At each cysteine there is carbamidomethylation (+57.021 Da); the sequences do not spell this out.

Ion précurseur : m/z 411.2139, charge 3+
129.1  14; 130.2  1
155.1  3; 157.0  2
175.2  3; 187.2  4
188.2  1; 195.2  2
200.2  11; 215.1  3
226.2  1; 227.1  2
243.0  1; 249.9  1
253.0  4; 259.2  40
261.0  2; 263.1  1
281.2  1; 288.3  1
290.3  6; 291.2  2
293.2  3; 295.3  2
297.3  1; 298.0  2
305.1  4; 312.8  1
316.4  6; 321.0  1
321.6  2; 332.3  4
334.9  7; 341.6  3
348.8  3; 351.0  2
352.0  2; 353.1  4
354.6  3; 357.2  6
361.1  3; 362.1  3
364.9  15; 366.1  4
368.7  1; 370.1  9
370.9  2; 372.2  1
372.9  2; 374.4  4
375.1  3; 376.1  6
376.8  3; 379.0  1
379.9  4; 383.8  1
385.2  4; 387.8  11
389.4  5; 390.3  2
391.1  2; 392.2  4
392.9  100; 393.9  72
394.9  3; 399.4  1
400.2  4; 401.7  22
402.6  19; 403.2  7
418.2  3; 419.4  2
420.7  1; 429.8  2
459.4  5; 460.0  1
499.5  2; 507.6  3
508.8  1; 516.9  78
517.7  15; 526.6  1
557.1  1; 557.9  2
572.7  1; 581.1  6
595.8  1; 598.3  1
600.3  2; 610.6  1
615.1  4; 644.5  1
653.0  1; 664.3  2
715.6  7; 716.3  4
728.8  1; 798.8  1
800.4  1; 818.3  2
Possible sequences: {"AKDVADDVKDR": "secure"}
Modifications: none; Formula: C50H86N16O20; Precursor error: -0.5 ppm; Backbone bonds with an ion: 9 of 10; Observed mass: 1230.620 Da; Stretches of unproven order: V4-A5
Peaks accounted for: 516.9 is y9²⁺, 259.2 is y4²⁺, 387.8 is y10³⁺, 200.2 is b2, 290.3 is y2, 459.4 is y8²⁺, 374.4 is y6²⁺, 418.2 is y3, 175.2 is y1, 600.3 is b6

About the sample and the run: Taxonomy: Eubacterium limosum. Experimental condition: strain: ATCC 8486; genome: CP019962.1; material: cells; treatment: gamma-butyrobetaine as growth substrate; dose: 50 mM; medium: defined anaerobic low salt medium. Digest: trypsin. MS/MS acquired on Orbitrap Fusion. Expect fragment mass errors of up to 0.5 m/z.